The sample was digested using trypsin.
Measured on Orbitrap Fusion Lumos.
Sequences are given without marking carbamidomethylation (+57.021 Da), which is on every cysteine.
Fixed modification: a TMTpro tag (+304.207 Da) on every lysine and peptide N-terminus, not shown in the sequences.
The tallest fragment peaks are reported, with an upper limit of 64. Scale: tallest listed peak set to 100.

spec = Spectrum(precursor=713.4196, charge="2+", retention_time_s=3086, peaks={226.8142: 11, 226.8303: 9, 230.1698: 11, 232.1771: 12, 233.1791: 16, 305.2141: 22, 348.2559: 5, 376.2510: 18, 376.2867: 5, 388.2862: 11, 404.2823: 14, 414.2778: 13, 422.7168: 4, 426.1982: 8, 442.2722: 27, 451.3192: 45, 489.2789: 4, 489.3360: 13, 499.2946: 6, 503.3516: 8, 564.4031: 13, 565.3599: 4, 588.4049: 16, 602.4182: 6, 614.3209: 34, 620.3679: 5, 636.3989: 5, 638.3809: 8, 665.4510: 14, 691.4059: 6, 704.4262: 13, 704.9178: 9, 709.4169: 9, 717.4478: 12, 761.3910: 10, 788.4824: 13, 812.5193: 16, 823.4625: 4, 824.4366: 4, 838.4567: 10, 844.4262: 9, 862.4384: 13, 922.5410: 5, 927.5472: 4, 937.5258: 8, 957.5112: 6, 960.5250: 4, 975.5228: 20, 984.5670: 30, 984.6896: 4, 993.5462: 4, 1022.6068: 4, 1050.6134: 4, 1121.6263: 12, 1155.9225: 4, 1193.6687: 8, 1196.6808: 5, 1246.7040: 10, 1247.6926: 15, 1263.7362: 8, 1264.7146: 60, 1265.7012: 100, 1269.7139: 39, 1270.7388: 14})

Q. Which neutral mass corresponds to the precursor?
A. 1424.825 Da, which is the difference m/z − 1.00728 multiplied by 2.

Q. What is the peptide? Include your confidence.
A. HGDFTIK (confidence 99%)

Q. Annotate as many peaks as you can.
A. y(1) = 451.3192, b(3) = 614.3209, y(6) = 984.5670, b(1) = 442.2722, tag ion = 305.2141, b(6) = 975.5228, y(4) = 812.5193, y(3) = 665.4510, b(5) = 862.4384, y(2) = 564.4031, a(1) = 414.2778, b(4) = 761.3910, b(5)-18 = 844.4262, b(6)-18 = 957.5112, b(2) = 499.2946, b(5)-18^2 = 422.7168, y(5) = 927.5472